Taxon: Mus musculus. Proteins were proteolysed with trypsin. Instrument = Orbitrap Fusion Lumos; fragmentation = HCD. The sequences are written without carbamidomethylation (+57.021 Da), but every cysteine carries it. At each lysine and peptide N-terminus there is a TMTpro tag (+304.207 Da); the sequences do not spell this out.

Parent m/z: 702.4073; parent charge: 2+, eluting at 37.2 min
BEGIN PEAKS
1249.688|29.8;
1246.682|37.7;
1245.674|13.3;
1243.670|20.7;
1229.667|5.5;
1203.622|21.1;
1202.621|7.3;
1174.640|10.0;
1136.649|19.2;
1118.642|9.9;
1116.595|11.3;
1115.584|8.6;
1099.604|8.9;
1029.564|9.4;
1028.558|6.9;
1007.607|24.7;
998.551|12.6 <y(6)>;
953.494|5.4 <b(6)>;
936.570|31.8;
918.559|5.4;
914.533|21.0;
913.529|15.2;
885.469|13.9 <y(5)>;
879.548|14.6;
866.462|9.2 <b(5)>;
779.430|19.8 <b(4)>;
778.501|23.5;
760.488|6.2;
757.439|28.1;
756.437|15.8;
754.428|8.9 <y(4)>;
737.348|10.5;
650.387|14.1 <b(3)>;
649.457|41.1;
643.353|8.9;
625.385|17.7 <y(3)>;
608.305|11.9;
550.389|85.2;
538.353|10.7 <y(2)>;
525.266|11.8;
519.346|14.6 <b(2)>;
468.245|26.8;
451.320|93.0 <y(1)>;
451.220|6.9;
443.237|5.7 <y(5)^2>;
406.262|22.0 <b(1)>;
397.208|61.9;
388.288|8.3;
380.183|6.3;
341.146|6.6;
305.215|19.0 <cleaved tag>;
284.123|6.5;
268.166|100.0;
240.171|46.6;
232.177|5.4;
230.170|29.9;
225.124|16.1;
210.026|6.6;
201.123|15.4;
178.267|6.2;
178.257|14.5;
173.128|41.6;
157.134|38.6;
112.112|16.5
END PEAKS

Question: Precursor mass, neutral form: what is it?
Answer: It is 1402.800 Da, since (m/z − 1.00728) × 2 gives that value.

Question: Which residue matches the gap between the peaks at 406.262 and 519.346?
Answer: Spacing 113.084 -> leucine or isoleucine (L/I), residue mass 113.084.

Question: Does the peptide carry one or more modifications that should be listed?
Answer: No modification to report.

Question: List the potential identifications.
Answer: {"TLMESSK": "99%"}